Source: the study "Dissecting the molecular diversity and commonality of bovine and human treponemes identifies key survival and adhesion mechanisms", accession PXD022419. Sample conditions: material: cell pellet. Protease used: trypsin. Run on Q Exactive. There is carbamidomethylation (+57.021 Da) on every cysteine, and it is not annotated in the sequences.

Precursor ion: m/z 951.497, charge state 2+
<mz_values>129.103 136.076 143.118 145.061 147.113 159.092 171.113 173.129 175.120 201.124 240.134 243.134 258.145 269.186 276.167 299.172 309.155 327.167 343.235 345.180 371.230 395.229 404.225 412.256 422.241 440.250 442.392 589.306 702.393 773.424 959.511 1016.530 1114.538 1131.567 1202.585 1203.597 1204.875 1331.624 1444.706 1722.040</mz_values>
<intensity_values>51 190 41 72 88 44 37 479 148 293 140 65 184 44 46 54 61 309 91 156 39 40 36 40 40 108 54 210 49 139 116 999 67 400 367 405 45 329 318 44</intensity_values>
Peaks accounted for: [(175.12, "y1"), (276.17, "y2"), (404.23, "y3"), (589.31, "y5"), (702.39, "y6"), (773.42, "y7"), (959.51, "y8"), (1016.53, "y9"), (1131.57, "y10"), (1202.59, "y11"), (1331.62, "y12"), (1444.71, "y13"), (201.12, "b2"), (258.15, "b3"), (345.18, "b4"), (1114.54, "y10-NH3"), (240.13, "b3-H2O"), (327.17, "b4-H2O"), (440.25, "b5-H2O"), (173.13, "a2"), (143.12, "int(IG-CO)"), (145.06, "int(GS)"), (171.11, "int(IG)"), (243.13, "int(LE)"), (299.17, "int(AIN)"), (371.23, "int(IGSI)"), (159.09, "imm. W"), (1203.60, "y11 M+1")]
Proposed sequence: SIGSILEAN(+0.98)GWAINAQTR
Conf.: 0.99
Modified residues: deamidation on N9
Chemical formula: C82H132N24O28
Monoisotopic mass: 1900.9643 Da
Matched intensity: 88%
Backbone bonds with an ion: 15 of 17
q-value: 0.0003
Precursor neutral mass: 1900.979 Da